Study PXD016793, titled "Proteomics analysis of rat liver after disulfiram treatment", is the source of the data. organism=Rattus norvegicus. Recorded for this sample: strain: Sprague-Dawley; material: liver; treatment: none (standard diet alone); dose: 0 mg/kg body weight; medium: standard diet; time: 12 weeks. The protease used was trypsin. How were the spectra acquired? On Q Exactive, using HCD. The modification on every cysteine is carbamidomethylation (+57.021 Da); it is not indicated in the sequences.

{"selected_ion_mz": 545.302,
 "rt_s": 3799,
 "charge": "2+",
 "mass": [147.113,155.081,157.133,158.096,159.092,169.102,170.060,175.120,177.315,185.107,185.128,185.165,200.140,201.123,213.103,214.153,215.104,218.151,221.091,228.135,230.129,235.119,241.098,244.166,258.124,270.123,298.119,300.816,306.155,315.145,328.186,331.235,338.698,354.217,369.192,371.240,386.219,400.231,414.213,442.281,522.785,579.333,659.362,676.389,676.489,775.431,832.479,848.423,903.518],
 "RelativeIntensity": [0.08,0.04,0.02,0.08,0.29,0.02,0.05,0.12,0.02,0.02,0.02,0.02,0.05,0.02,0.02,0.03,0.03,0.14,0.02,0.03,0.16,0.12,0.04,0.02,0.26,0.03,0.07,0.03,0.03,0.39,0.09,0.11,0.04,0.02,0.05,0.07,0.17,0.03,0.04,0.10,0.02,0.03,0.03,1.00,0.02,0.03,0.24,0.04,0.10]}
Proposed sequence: WAGVPHAPVR [99%]
Modified residues: none | Formula: C51H76N16O11 | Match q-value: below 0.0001 | From protein: Urocanate hydratase (Uroc1, D3ZIC2)
Peak assignments:
- 676.389: y6
- 315.145: b3
- 159.092: imm W
- 258.124: b2
- 832.479: y8
- 386.219: a4
- 230.129: a2
- 235.119: PH internal
- 175.120: y1
- 903.518: y9
- 442.281: y4
- 371.240: y3
- 338.698: y6++
- 414.213: b4
- 579.333: y5
- 659.362: y6-NH3
- 228.135: AGV internal
- 306.155: PHA internal
- 354.217: y3-NH3